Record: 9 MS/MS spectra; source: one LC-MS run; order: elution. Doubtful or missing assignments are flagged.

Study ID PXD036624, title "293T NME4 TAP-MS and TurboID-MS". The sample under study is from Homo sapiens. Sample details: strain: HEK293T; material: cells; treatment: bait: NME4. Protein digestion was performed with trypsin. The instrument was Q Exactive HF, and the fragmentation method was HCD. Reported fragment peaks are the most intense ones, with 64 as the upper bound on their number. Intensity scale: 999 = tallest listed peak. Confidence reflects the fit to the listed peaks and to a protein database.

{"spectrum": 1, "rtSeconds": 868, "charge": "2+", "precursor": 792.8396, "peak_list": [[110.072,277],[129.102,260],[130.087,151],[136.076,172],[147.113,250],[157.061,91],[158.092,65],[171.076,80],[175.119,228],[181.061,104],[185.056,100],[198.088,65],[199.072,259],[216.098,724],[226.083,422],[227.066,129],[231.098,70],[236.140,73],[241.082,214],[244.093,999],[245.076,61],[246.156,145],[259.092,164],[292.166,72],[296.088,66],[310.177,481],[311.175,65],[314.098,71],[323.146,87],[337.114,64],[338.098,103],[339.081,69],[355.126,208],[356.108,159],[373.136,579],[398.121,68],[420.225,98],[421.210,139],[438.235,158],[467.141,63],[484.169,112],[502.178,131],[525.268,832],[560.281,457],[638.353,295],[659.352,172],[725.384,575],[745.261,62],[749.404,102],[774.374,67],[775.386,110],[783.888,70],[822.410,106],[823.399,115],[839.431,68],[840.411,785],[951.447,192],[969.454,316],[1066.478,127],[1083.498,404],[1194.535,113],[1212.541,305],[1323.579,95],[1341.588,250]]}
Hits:
#1 NEEENEN(+0.98)SISQYK - 0.99
Molecular formula: C64H97N17O30
Peak assignments: 244.093: b2; 525.268: y4; 840.411: y7; 216.098: a2; 373.136: b3; 725.384: y6; 310.177: y2; 226.083: b2-H2O; 1083.498: y9; 969.454: y8; 1212.541: y10; 638.353: y5; 129.102: y1-H2O; 147.113: y1; 1341.588: y11; 241.082: internal EE-H2O; 355.126: b3-H2O; 951.447: y8-H2O; 136.076: Y immonium; 259.092: internal EE; 356.108: b3-NH3; 438.235: y3; 130.087: y1-NH3; 421.210: y3-NH3; 502.178: b4; 227.066: b2-NH3; 1066.478: y9-NH3; 1194.535: y10-H2O; 484.169: b4-H2O; 420.225: y3-H2O; 1323.579: y11-H2O; 292.166: y2-H2O; 231.098: internal EE-CO; 745.261: b6; 245.076: internal EN(+0.98)

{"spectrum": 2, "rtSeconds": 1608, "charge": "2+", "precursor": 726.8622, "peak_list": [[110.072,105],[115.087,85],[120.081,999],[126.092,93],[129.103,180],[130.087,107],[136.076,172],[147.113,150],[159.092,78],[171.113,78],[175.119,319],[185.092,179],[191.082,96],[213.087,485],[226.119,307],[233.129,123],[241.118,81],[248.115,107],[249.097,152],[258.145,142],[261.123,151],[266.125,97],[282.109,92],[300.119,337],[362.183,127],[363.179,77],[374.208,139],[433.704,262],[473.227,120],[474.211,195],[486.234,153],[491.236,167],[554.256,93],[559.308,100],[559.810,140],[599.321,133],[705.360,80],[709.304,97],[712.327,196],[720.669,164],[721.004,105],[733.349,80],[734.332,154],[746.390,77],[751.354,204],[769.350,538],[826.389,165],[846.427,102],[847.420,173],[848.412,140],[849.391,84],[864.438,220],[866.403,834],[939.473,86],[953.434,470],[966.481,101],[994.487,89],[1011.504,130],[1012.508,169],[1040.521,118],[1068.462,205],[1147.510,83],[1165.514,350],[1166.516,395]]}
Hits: none found

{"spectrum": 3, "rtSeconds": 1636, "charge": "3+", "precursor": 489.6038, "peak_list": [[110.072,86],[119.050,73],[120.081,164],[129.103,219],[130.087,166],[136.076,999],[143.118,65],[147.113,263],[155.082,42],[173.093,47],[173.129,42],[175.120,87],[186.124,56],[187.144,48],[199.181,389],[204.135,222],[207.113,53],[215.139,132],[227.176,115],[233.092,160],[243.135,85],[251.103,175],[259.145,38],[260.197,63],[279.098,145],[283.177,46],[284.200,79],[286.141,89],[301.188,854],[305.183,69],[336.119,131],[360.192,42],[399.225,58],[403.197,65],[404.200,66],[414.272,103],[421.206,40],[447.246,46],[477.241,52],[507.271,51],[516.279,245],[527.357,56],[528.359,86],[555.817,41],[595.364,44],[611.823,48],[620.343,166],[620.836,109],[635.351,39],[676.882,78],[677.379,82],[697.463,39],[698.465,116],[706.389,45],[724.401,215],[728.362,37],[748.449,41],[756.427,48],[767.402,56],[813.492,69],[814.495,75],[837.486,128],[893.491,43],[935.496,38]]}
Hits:
#1 LLEAFHN(+0.98)QGPVIK - 0.50
#2 LLEAFHNQ(+0.98)GPVIK - 0.10
Peak assignments (best match): 199.181: a2; 147.113: y1; 129.103: y1-H2O; 130.087: y1-NH3; 120.081: F immonium; 227.176: b2; 110.072: H immonium; 260.197: y2; 756.427: y7; 447.246: y8++; 893.491: y8

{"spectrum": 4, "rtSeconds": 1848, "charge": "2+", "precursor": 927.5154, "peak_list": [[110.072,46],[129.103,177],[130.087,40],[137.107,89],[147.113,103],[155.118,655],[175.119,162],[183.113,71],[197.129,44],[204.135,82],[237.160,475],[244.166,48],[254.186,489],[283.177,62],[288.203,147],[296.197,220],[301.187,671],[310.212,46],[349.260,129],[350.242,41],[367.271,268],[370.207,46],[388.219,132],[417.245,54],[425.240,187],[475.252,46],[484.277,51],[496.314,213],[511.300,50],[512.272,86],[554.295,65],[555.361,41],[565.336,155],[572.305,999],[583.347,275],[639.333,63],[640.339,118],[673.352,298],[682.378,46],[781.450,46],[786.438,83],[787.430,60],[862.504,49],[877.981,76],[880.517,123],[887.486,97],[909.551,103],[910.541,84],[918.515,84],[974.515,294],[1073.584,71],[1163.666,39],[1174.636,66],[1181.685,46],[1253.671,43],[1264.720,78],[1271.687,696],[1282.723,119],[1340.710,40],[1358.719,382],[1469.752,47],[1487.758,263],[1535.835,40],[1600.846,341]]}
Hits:
#1 (+26.02)-VKLESPTVSTLTPSSPGK - 0.80
Peak assignments: 572.305: y6; 1271.687: y13; 301.187: y3; 254.186: b2; 237.160: b2-NH3; 1358.719: y14; 1600.846: y16; 673.352: y7; 974.515: y10; 583.347: b5; 367.271: b3; 1487.758: y15; 496.314: b4; 129.103: y1-H2O; 565.336: b5-H2O; 388.219: y4; 349.260: b3-H2O; 880.517: b8; 1282.723: b12; 147.113: y1; 887.486: y9; 918.515: parent-H2O++; 786.438: y8; 204.135: y2; 1264.720: b12-H2O; 1073.584: y11; 1174.636: y12; 554.295: y6-H2O; 283.177: y3-H2O; 484.277: b9++; 862.504: b8-H2O; 1469.752: y15-H2O; 370.207: y4-H2O; 781.450: b7; 1181.685: b11; 475.252: y5; 1253.671: y13-H2O; 350.242: b3-NH3; 1340.710: y14-H2O; 1535.835: b15-H2O; 130.087: y1-NH3; 1163.666: b11-H2O

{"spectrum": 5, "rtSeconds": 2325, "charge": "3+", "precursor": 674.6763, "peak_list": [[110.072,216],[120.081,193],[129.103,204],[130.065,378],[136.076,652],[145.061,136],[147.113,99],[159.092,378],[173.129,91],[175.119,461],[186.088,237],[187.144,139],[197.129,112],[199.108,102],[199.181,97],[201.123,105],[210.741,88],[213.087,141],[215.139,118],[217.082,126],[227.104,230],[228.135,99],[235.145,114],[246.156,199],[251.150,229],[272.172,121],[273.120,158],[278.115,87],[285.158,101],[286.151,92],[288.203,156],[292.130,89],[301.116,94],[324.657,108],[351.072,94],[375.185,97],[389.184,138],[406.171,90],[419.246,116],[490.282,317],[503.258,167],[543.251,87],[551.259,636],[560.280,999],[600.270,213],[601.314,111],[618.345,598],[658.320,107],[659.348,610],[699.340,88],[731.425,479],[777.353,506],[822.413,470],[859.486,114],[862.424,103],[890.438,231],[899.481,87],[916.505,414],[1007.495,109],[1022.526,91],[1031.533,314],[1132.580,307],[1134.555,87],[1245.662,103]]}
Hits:
#1 IHNAN(+0.98)PELTDGQIQAMLR - 0.50
#2 IHN(+0.98)ANPELTDGQIQAMLR - 0.45
Peak assignments (best match): 551.259: b5; 618.345: y5; 777.353: b7; 731.425: y6; 175.119: y1; 916.505: y8; 490.282: y4; 1031.533: y9; 1132.580: y10; 186.088: internal NA; 890.438: b8; 227.104: internal PE; 251.150: b2; 110.072: H immonium; 288.203: y2; 213.087: internal N(+0.98)P; 187.144: internal LT-CO; 389.184: b7++; 217.082: internal TD; 215.139: internal LT; 419.246: y3; 859.486: y7; 197.129: internal LT-H2O; 601.314: y5-NH3; 324.657: b6++; 1245.662: y11; 199.108: internal PE-CO; 301.116: internal NAN(+0.98); 899.481: y8-NH3

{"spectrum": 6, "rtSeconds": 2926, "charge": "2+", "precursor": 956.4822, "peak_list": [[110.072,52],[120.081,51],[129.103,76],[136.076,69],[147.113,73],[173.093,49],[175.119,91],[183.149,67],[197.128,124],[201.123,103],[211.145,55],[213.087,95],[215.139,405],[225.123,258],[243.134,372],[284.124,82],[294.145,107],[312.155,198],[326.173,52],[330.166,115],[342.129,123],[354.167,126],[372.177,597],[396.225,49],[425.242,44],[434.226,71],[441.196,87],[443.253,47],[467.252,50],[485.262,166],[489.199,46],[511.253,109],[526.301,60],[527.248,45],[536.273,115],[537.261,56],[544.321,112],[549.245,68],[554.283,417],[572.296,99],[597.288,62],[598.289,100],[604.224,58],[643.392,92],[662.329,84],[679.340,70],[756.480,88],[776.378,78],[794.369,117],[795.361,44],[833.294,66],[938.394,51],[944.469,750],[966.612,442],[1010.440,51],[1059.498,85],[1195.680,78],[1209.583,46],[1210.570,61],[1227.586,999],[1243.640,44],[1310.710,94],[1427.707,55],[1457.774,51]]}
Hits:
#1 (+42.01)-TVELSIPADPANLDSEAK - 0.85
Molecular formula: C82H134N20O32
Peak assignments: 1227.586: y12; 944.469: y9; 372.177: b3; 554.283: b5-H2O; 215.139: a2; 243.134: b2; 225.123: b2-H2O; 485.262: b4; 354.167: b3-H2O; 330.166: y3-NH3; 511.253: internal PANLD; 201.123: y2-NH3; 572.296: b5; 213.087: internal DP; 1059.498: y10; 284.124: internal PAD; 776.378: y7; 129.103: y1-H2O; 147.113: y1; 434.226: y4; 183.149: internal IP-CO; 1210.570: y12-NH3; 1427.707: y14; 211.145: internal IP; 467.252: b4-H2O; 396.225: internal PANL; 443.253: internal ELSI; 1209.583: y12-H2O

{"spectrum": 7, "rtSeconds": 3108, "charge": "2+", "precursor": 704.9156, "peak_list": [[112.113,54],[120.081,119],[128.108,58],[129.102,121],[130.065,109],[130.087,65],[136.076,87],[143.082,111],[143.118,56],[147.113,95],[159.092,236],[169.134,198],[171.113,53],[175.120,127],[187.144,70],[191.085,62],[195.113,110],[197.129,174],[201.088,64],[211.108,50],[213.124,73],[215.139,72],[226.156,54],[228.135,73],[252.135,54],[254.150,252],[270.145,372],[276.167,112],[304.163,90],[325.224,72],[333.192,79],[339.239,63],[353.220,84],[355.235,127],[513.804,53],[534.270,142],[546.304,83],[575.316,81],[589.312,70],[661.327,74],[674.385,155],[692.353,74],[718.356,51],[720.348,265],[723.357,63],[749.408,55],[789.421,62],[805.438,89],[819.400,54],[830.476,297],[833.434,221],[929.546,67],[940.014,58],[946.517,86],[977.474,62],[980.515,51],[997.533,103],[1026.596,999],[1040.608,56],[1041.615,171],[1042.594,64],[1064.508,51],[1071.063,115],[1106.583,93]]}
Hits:
#1 (+42.01)-LGGIPVGVVAVETR - 0.80
Peak assignments: 1026.596: y10; 270.145: b3; 830.476: y8; 254.150: internal PVG; 674.385: y6; 175.120: y1; 355.235: internal VGVV; 276.167: y2; 195.113: b2-H2O; 353.220: internal PVGV; 575.316: y5; 213.124: b2; 228.135: internal GGI; 929.546: y9; 128.108: a1; 252.135: b3-H2O; 513.804: y10++

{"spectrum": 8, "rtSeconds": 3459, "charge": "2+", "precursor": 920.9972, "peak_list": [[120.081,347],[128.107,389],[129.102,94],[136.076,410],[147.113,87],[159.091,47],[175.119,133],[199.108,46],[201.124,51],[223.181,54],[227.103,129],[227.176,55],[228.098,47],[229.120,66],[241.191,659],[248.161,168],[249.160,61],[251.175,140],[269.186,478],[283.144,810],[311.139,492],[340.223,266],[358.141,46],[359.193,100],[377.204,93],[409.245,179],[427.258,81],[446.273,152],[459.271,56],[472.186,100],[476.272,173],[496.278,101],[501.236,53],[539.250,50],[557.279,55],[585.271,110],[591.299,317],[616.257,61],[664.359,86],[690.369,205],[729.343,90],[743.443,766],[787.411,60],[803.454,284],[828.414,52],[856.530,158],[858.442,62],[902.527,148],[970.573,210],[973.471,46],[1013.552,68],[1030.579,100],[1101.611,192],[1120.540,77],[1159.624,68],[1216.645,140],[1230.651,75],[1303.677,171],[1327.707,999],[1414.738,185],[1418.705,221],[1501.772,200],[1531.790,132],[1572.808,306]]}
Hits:
#1 (+42.01)-IIASSPEMNLPTVSALR - 0.70
Peak assignments: 1327.707: y12; 743.443: y7; 241.191: a2; 269.186: b2; 128.107: a1; 1572.808: y15; 340.223: b3; 970.573: y9; 1501.772: y14; 1101.611: y10; 1414.738: y13; 409.245: b4-H2O; 856.530: y8; 446.273: y4; 251.175: b2-H2O; 175.119: y1; 227.103: internal PE; 585.271: internal PEMNL; 496.278: b5-H2O; 359.193: internal IASS; 472.186: internal PEMN; 664.359: y12++; 427.258: b4; 1230.651: y11; 201.124: internal TV; 199.108: internal PT

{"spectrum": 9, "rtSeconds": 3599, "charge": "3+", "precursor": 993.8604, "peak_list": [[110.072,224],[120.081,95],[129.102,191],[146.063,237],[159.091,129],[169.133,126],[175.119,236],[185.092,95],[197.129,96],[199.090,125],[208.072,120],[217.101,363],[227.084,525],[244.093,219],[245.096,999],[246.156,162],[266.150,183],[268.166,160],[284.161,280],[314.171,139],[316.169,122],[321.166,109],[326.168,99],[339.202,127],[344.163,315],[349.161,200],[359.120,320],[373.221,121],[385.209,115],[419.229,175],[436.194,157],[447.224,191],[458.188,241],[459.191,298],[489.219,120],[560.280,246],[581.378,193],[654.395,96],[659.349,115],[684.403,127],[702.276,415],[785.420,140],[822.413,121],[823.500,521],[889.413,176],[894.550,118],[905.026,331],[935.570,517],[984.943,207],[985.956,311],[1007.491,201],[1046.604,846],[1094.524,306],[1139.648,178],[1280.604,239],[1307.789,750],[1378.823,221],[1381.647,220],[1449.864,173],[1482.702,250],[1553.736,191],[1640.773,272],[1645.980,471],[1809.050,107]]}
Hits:
#1 (+26.02)-M(+15.99)AVDQDWPSVYPVAAPFKPSAVPLPVR - 0.85
Peak assignments: 245.096: b2; 1046.604: y20++; 1307.789: y12; 227.084: b2-H2O; 823.500: y16++; 935.570: y9; 1645.980: y16; 702.276: b6; 217.101: a2; 905.026: y17++; 359.120: internal DQD; 344.163: b3; 459.191: b4; 284.161: internal PSV; 458.188: internal VDQD; 146.063: a1; 175.119: y1; 1378.823: y13; 244.093: internal DQ; 581.378: y5; 447.224: internal PSVY; 266.150: internal PSV-H2O; 1139.648: y21++; 1449.864: y14; 268.166: internal PVA; 159.091: W immonium; 339.202: internal PVAA; 169.133: internal PV-CO; 316.169: a3; 373.221: internal PFK; 1809.050: y17; 654.395: y12++; 197.129: internal PV; 185.092: internal PS; 120.081: F immonium